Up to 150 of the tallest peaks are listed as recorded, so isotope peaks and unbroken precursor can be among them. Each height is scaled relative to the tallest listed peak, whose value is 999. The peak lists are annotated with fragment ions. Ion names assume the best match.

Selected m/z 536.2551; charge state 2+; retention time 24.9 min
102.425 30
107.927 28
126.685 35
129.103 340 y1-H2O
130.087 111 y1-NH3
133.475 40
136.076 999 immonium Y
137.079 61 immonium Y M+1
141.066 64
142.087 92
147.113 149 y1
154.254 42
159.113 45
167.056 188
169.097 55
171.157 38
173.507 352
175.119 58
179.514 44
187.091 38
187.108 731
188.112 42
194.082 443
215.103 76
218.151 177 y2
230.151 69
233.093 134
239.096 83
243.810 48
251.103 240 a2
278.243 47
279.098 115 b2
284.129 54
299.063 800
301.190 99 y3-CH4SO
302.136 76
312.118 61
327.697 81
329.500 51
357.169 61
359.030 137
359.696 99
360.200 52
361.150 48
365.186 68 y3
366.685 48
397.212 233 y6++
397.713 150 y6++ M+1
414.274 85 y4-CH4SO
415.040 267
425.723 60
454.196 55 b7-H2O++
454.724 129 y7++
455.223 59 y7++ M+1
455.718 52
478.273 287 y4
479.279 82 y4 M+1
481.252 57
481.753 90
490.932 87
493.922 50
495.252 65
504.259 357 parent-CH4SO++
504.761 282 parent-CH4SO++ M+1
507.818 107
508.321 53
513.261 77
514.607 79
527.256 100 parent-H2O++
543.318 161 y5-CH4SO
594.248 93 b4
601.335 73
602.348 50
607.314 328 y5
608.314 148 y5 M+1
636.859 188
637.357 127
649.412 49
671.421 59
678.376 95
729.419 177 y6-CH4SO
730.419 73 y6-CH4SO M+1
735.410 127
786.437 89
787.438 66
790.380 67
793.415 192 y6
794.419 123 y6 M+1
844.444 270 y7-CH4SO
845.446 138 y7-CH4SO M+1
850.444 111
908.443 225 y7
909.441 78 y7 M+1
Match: YDK[+58.0055]ELM[+15.9949]AK
How sure: more likely than not
Precursor neutral mass: 1070.496 Da

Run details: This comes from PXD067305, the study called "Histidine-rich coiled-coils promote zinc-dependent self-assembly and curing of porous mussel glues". Species of origin: Mytilus edulis. Peptides were generated by digestion with trypsin. The experiment used Orbitrap Fusion as its mass spectrometer.